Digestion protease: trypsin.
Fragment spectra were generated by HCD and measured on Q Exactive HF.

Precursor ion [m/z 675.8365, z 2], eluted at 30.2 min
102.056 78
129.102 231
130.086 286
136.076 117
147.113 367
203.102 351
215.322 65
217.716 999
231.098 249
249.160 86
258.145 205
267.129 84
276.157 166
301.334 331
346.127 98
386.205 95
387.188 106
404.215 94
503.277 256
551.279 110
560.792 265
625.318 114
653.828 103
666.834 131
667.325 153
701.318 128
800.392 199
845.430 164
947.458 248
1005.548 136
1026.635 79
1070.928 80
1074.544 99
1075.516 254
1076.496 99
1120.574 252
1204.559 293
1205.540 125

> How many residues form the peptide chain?
The peptide is 11 residues long.

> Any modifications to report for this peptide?
Modifications to report: none.

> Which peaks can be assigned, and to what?
imm(E) at 102.056 | y1-H2O at 129.102 | y1-NH3 at 130.086 | y1 at 147.113 | a2 at 203.102 | b2 at 231.098 | y2-H2O at 258.145 | y2 at 276.157 | b3 at 346.127 | y3-H2O at 386.205 | y3-NH3 at 387.188 | y3 at 404.215 | y8^2 at 503.277 | y4 at 551.279 | y9^2 at 560.792 | y10^2 at 625.318 | p-H2O^2 at 666.834 | p-NH3^2 at 667.325 | b6 at 701.318 | b7 at 800.392 | b8 at 947.458 | y8 at 1005.548 | b9 at 1075.516 | y9 at 1120.574 | b10 at 1204.559

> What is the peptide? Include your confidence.
1. TEDAQRVFQEK, 0.99

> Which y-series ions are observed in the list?
y1, y2, y3, y4, y8, y9 and y10.

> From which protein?
Protein XRP2 (Rp2, Q9EPK2), residues 271 to 281.

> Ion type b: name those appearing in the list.
b2, b3, b6, b7, b8, b9 and b10.

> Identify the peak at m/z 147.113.
Ion y1 is the peak at m/z 147.113: the last residue (K), charge 1+.